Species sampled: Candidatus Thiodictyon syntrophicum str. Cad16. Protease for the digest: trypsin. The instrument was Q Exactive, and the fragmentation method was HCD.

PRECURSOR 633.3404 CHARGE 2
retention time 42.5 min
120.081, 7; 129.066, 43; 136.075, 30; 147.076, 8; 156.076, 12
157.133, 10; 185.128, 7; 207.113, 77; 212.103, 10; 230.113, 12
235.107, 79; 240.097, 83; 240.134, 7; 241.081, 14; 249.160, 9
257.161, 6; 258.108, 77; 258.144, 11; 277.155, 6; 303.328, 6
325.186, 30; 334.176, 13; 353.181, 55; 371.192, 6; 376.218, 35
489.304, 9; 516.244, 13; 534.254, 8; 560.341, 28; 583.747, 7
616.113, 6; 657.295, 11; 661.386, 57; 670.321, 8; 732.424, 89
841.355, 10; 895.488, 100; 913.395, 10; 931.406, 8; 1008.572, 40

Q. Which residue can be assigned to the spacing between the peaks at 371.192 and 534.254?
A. They sit 163.062 apart, and that matches tyrosine (Y) (residue mass 163.063).

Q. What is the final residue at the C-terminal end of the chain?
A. K, that is, lysine.

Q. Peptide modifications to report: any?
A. No modifications to list.

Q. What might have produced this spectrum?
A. EQIYATALTQK [99%]

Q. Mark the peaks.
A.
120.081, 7 ?; 129.066, 43 ?; 136.075, 30 Y immonium; 147.076, 8 ?; 156.076, 12 ?
157.133, 10 internal-AL-CO; 185.128, 7 internal-AL; 207.113, 77 internal-YA-CO; 212.103, 10 ?; 230.113, 12 a2+
235.107, 79 internal-YA; 240.097, 83 b2-H2O+; 240.134, 7 ?; 241.081, 14 b2-NH3+; 249.160, 9 internal-IY-CO
257.161, 6 y2-H2O+; 258.108, 77 b2+; 258.144, 11 y2-NH3+; 277.155, 6 internal-IY; 303.328, 6 ?
325.186, 30 ?; 334.176, 13 ?; 353.181, 55 b3-H2O+; 371.192, 6 b3+; 376.218, 35 y3+
489.304, 9 y4+; 516.244, 13 b4-H2O+; 534.254, 8 b4+; 560.341, 28 y5+; 583.747, 7 ?
616.113, 6 ?; 657.295, 11 ?; 661.386, 57 y6+; 670.321, 8 ?; 732.424, 89 y7+
841.355, 10 ?; 895.488, 100 y8+; 913.395, 10 ?; 931.406, 8 ?; 1008.572, 40 y9+

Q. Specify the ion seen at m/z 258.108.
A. Peak at m/z 258.108, assigned b2+: the first 2 residues (EQ), charge 1+.

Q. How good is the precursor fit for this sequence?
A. The expected m/z is 633.3404, making the error -0.1 ppm.